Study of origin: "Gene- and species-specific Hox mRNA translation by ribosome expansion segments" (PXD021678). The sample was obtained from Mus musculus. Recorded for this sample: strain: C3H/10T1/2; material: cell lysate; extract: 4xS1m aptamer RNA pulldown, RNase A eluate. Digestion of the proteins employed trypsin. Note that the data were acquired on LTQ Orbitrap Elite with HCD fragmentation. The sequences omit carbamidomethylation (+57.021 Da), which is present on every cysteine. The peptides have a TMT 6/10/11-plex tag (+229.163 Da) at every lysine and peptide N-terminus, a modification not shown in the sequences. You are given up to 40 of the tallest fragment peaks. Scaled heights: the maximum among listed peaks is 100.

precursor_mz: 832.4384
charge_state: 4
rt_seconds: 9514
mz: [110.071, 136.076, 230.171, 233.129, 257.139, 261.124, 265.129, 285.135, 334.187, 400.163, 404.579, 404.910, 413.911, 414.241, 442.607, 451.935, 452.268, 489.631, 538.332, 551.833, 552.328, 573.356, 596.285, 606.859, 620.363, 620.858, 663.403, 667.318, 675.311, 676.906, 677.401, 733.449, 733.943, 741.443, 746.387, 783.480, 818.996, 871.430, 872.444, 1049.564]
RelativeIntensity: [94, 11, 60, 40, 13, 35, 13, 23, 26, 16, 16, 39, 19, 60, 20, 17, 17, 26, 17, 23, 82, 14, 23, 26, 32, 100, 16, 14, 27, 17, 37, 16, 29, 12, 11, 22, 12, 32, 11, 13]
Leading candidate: TTQAN[+0.9840]KHIIVACEGNPYVPVHFDASV - likely; else TTQ[+0.9840]ANKHIIVACEGNPYVPVHFDASV - long shot
From protein: Ribonuclease pancreatic (RNASE1, P61823)
Location: 125-150
Species: Bos taurus
Measured neutral mass: 3325.724 Da
Fragment matches, assuming the first:
ion	m/z
Imm-H	110.071
Imm-Y	136.076
intact tag	230.171
int(PY-CO)	233.129
int(HF-CO)	257.139
int(PY)	261.124
int(HF)	285.135
int(PVH)	334.187
int(HFD)	400.163
b7+++	414.241
b8+++	451.935
b8+++ iso1	452.268
b9+++	489.631
b6++	552.328
int(PVHFD)	596.285
b7++	620.858
int(PVHFDA)	667.318
y6	675.311
b8++	677.401
b9++	733.943
b5	746.387
b10++	783.480
b11++	818.996
y8	871.430